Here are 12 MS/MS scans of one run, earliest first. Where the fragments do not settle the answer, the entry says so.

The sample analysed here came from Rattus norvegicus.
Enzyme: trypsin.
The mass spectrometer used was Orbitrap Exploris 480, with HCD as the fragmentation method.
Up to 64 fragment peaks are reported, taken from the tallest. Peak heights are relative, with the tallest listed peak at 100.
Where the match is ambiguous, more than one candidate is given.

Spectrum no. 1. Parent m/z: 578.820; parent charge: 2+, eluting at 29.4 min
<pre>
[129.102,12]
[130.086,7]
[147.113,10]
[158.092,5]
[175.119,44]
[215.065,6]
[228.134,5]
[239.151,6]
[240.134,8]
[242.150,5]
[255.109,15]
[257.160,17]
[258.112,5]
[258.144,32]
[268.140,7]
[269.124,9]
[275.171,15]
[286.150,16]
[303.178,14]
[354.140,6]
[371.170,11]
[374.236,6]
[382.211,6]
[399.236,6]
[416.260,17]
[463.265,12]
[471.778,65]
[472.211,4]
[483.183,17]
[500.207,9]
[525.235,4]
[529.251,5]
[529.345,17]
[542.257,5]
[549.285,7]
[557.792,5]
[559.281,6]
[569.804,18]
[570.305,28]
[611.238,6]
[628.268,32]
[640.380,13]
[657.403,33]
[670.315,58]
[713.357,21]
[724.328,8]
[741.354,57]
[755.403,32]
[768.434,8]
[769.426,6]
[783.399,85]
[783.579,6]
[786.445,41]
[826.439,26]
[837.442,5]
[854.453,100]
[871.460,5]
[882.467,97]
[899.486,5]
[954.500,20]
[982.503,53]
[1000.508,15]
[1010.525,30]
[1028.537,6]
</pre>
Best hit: [+42.0106]-VDREQLVQK
Confidence: 0.80
Other contenders: other (0.20)
Precursor neutral mass: 1155.625 Da
Fragment assignments: 147.113 -> y1+ | 275.171 -> y2+ | 374.236 -> y3+ | 542.257 -> b4+ | 670.315 -> b5+ | 783.399 -> b6+ | 882.467 -> b7+ | 1010.525 -> b8+ | 129.102 -> y1-H2O+ | 130.086 -> y1-NH3+ | 257.160 -> y2-H2O+ | 258.144 -> y2-NH3+ | 755.403 -> a6+ | 570.305 -> precursor-NH3++

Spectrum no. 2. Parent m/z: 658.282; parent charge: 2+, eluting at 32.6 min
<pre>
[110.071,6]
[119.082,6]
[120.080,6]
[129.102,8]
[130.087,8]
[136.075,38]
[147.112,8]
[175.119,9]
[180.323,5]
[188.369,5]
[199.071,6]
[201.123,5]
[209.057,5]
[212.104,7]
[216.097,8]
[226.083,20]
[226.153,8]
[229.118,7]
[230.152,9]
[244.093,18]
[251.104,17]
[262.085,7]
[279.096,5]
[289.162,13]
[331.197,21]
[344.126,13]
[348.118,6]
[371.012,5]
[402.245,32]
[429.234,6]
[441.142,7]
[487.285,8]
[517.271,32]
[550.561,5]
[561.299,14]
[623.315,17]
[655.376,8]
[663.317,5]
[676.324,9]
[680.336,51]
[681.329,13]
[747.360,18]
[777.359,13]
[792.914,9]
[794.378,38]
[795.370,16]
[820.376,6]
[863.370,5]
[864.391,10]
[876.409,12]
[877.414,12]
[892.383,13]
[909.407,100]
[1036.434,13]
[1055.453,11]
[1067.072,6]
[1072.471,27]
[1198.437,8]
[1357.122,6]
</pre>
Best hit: unassigned
Precursor neutral mass: 1314.549 Da

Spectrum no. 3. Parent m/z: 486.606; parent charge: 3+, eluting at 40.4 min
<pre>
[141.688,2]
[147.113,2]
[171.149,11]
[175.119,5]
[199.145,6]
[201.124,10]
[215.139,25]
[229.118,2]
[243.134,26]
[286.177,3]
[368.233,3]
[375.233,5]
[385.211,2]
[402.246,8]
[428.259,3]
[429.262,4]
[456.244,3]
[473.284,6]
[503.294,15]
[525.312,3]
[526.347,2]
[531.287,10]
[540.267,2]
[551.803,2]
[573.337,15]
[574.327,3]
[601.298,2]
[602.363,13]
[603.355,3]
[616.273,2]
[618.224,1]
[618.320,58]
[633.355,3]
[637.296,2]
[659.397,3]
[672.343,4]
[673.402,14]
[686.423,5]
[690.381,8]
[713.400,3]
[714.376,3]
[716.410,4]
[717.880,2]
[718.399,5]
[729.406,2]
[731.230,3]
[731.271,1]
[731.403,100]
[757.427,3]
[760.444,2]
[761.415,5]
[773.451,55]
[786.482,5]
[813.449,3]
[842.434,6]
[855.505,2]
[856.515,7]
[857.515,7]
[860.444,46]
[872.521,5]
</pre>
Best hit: LGNQSTALAVQTVR
Confidence: 0.90
Other contenders: none in contention
Modified residues: none
Precursor neutral mass: 1456.796 Da
Order not shown by the fragments: L1-T6, T12-V13
Fragment assignments: 175.119 -> y1+ | 375.233 -> y3+ | 503.294 -> y4+ | 602.363 -> y5+ | 673.402 -> y6+ | 786.482 -> y7+ | 857.515 -> y8+ | 429.262 -> y8++ | 601.298 -> b6+ | 672.343 -> b7+ | 729.406 -> precursor++
Probably co-isolated: VVSLSTPIR, 2+, precursor 486.30. Ions: 199.145 -> b2+ | 286.177 -> b3+ | 573.337 -> y5+ | 686.423 -> y6+ | 773.451 -> y7+ | 872.521 -> y8+

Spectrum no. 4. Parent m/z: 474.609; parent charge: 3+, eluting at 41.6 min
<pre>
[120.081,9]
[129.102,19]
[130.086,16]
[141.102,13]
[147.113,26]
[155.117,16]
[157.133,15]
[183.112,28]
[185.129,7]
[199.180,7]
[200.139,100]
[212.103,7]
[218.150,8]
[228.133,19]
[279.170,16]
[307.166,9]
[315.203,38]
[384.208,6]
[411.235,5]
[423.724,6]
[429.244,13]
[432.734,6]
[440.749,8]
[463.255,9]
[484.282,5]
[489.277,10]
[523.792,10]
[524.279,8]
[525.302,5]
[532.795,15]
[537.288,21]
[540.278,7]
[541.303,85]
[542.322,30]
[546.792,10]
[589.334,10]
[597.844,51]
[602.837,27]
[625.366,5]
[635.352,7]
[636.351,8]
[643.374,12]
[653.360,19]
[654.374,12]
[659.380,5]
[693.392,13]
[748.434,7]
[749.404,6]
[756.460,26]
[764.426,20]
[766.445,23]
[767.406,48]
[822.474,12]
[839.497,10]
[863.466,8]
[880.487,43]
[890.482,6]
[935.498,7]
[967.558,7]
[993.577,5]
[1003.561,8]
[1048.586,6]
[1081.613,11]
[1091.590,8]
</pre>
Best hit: unassigned
Precursor neutral mass: 1420.805 Da

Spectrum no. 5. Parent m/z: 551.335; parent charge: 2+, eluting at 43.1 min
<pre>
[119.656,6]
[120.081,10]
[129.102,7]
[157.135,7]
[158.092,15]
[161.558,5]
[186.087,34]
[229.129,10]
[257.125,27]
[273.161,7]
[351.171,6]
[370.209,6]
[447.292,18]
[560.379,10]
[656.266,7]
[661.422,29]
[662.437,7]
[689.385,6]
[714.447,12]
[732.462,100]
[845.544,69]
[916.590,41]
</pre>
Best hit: QQLVKEKTK
Confidence: 0.45
Other contenders: other (0.55)
Precursor neutral mass: 1100.655 Da
Fragment assignments: 732.462 -> y6+ | 845.544 -> y7+ | 257.125 -> b2+ | 370.209 -> b3+ | 129.102 -> y1-H2O+ | 714.447 -> y6-H2O+ | 229.129 -> a2+

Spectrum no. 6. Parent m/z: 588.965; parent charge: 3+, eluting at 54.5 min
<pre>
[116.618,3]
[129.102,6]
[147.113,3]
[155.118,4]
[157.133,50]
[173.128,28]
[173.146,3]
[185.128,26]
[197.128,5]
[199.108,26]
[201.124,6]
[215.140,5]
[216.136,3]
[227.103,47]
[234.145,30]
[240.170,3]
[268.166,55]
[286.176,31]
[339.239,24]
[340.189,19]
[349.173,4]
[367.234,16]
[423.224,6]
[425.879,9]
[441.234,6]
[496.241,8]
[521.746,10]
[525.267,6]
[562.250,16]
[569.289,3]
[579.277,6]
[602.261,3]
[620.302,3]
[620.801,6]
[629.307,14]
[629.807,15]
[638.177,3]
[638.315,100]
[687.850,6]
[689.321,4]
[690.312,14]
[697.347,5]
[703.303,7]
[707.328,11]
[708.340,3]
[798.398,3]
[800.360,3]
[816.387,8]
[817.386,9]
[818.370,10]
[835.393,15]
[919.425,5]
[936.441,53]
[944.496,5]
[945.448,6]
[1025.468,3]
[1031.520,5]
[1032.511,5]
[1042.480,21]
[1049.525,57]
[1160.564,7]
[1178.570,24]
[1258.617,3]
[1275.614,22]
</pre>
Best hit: unassigned
Precursor neutral mass: 1763.873 Da

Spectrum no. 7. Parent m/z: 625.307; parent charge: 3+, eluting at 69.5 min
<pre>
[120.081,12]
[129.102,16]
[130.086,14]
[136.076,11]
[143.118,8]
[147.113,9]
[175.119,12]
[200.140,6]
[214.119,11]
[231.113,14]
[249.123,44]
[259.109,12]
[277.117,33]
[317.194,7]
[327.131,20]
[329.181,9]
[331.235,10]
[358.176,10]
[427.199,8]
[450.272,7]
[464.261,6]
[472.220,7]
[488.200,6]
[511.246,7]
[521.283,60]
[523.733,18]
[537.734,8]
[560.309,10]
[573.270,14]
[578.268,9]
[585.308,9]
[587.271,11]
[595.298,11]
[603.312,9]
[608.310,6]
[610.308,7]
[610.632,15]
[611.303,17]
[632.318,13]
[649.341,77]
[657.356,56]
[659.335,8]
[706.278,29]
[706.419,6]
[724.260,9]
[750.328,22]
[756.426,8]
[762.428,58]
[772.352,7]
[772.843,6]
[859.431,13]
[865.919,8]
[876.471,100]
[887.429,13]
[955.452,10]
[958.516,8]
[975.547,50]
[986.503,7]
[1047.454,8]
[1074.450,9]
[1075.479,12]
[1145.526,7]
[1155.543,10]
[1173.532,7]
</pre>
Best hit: no reliable match
Precursor neutral mass: 1872.899 Da

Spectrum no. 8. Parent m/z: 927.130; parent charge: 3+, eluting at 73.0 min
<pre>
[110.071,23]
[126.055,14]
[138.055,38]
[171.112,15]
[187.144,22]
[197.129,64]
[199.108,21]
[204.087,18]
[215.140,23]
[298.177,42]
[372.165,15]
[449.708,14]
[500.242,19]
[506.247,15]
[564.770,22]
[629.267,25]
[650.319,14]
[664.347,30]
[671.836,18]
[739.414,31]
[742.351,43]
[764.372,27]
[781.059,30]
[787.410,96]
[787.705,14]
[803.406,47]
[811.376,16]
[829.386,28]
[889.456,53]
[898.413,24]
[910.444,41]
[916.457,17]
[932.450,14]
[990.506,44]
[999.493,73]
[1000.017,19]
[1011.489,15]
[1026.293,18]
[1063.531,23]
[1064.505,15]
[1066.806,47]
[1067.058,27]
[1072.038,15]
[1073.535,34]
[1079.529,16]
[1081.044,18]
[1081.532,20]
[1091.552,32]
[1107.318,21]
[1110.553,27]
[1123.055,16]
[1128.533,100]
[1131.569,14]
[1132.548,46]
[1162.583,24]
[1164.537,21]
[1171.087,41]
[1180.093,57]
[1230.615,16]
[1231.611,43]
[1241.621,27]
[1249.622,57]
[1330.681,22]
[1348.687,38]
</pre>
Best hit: unknown
Precursor neutral mass: 2778.368 Da

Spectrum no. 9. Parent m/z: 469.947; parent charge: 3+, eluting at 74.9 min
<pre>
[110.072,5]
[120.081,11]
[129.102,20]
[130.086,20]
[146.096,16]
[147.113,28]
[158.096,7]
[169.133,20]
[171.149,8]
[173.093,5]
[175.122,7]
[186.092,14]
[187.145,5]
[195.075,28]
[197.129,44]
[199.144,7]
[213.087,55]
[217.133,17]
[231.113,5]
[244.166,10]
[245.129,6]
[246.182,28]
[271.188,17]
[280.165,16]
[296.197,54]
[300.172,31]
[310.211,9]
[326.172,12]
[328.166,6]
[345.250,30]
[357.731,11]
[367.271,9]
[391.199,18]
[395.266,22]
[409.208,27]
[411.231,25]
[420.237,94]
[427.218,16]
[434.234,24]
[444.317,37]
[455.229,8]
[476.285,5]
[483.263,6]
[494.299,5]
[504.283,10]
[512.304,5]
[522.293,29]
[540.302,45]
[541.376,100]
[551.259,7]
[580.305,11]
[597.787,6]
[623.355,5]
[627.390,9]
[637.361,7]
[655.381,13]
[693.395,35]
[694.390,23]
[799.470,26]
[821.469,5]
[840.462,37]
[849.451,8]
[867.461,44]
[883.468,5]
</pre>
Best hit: no peptide assigned
Precursor neutral mass: 1406.819 Da

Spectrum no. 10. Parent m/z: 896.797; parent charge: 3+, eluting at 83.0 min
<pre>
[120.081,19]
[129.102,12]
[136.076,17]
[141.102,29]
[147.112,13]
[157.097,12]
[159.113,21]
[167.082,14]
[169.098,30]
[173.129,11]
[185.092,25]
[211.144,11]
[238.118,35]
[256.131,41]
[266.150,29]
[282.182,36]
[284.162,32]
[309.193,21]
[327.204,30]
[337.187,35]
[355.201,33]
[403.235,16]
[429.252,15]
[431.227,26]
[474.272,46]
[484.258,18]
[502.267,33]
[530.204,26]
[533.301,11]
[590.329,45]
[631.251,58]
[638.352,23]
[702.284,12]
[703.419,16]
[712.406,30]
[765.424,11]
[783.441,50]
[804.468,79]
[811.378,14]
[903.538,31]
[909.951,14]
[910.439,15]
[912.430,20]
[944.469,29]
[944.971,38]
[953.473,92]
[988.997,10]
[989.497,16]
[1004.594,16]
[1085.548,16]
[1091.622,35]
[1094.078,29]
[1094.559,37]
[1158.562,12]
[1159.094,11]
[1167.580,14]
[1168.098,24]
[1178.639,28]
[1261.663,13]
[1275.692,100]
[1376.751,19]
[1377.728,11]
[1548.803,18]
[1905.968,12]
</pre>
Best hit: unidentified
Precursor neutral mass: 2687.369 Da

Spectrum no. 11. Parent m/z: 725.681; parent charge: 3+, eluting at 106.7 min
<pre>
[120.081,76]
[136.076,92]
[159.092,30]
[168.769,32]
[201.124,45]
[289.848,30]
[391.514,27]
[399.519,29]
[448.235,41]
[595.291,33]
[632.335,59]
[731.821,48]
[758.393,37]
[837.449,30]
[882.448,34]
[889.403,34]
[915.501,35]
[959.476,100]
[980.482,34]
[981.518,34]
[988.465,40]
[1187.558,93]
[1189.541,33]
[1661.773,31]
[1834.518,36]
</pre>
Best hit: unknown
Precursor neutral mass: 2174.021 Da

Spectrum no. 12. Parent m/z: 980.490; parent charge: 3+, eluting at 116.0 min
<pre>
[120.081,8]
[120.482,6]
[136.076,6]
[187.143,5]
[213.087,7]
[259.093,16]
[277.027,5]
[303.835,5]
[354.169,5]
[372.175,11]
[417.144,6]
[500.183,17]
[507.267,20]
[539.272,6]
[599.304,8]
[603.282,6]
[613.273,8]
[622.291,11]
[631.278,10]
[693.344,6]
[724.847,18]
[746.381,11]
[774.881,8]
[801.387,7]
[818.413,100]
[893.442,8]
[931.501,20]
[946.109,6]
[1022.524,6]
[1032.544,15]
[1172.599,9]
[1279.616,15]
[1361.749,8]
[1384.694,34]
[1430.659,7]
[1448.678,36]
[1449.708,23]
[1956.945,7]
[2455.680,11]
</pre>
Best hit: no confident match
Precursor neutral mass: 2938.448 Da